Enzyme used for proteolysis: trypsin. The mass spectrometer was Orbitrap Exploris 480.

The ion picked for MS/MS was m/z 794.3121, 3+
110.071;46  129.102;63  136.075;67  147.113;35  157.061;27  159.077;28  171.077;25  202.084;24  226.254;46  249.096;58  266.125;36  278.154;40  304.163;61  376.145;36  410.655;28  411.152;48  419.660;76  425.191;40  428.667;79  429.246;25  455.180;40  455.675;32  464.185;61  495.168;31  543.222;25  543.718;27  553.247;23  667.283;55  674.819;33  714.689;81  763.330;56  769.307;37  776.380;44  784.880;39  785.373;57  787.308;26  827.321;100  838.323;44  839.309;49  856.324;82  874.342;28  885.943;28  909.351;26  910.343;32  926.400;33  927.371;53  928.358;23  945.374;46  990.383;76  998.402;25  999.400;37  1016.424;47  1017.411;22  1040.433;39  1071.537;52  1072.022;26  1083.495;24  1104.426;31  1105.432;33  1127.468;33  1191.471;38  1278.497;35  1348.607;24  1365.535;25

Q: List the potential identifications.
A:
* QHMDSSTSAASSSNYC[Carbamidomethyl]NQM[Oxidation]MK (90%)
* QHMDSSTSAASSSNYC[Carbamidomethyl]NQMM[Oxidation]K (10%)
Localization is not certain.

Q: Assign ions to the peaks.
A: imm. H = 110.071, y1-H2O = 129.102, imm. Y = 136.075, y1 = 147.113, SA internal = 159.077, SN internal = 202.084, b2-NH3 = 249.096, b2 = 266.125, y2 = 278.154, SSSN internal = 376.145, y3 = 425.191, b8-H2O++ = 428.667, b9-H2O++ = 464.185, b4-NH3 = 495.168, b11-H2O++ = 543.222, b11-NH3++ = 543.718, y4 = 553.247, y5 = 667.283, y6-CH4SO = 763.330, b7-H2O = 769.307, b7 = 787.308, y6 = 827.321, b8-H2O = 856.324, b8 = 874.342, b9-H2O = 927.371, b9-NH3 = 928.358, b9 = 945.374, y7 = 990.383, b10-H2O = 998.402, b10-NH3 = 999.400, b10 = 1016.424, y8-CH4SO = 1040.433, y8 = 1104.426, y8 iso1 = 1105.432, y9-CH4SO = 1127.468, y9 = 1191.471, y10 = 1278.497, y11 = 1365.535

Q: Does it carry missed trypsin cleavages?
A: Zero.

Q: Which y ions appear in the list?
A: y1, y2, y3, y4, y5, y6, y7, y8, y9, y10 and y11.

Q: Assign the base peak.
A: The identity of the m/z 827.321 peak is y6: the last 6 residues (CNQMMK), charge 1+.

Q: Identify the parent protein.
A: Ribonuclease pancreatic (RNASE1, P61823, Bos taurus), residues 37 to 57.